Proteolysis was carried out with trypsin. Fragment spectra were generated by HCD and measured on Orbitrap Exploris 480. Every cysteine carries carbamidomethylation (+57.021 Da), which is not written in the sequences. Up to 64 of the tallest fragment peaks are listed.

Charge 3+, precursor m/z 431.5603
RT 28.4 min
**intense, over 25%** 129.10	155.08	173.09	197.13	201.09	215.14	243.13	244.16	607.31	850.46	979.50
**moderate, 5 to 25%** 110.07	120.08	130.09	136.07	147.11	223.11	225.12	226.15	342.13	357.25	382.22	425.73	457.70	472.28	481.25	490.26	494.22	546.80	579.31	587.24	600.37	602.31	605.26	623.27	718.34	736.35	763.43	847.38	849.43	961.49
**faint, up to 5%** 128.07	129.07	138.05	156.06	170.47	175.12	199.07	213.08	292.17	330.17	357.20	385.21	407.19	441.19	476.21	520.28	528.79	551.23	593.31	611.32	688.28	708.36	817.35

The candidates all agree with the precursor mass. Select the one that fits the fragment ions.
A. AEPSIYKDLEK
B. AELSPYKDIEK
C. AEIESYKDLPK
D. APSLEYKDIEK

(C)
b and y ions that find a matching peak: 4 for A, 6 for B, 13 for C and 2 for D.

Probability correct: 99%
Fragment ions: 129.10: y_1-H2O, 130.09: y_1-NH3, 136.07: imm. Y, 147.11: y_1, 173.09: a_2, 201.09: b_2, 215.14: int(EI-CO), 225.12: int(EI-H2O), 226.15: y_2-H2O, 243.13: int(EI), 244.16: y_2, 330.17: int(IES), 382.22: y_6++, 407.19: int(YKD), 425.73: y_7++, 472.28: y_4, 481.25: y_8-H2O++, 490.26: y_8++, 494.22: int(SYKD), 546.80: y_9++, 600.37: y_5, 602.31: y_10-H2O++, 611.32: y_10++, 763.43: y_6, 850.46: y_7, 961.49: y_8-H2O, 979.50: y_8